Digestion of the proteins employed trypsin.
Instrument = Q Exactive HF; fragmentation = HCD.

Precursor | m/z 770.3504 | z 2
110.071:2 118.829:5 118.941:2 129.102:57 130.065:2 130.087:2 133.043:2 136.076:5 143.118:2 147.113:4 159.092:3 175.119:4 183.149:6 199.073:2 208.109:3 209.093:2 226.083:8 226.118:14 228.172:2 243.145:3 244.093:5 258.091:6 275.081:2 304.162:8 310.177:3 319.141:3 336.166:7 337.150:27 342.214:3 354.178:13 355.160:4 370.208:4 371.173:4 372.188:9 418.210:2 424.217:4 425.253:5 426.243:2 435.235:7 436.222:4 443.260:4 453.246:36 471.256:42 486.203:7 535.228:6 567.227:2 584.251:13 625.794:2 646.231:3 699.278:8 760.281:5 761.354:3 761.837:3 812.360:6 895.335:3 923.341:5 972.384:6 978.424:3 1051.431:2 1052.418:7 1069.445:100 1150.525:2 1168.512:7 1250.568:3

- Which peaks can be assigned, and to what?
  y1: 147.113
y2: 310.177
y3: 424.217
y4: 584.251
y5: 699.278
y6: 812.360
y7: 972.384
y8: 1069.445
y8^2: 535.228
y9: 1168.512
b2: 244.093
b3: 372.188
b4: 471.256
y1-18: 129.102
y1-17: 130.087
y4-17: 567.227
y8-18: 1051.431
y8-17: 1052.418
b2-18: 226.083
b3-18: 354.178
b3-17: 355.160
b4-18: 453.246
a4: 443.260
precursor-17^2: 761.837
int KV: 228.172
int NK: 243.145
int PC(+57.02): 258.091
int C(+57.02)N: 275.081
int NKV: 342.214
int PC(+57.02)L: 371.173
int PC(+57.02)LD: 486.203
int PC(+57.02)LDC(+57.02): 646.231
int PC(+57.02)LDC(+57.02)N: 760.281
C(cam) immonium: 133.043
Y immonium: 136.076

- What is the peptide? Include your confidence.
  ENKVPC(+57.02)LDC(+57.02)NYK 99%

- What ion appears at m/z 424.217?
  For m/z 424.217, the assignment is y3: the last 3 residues (NYK), charge 1+.

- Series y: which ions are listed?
  y1, y2, y3, y4, y5, y6, y7, y8 and y9.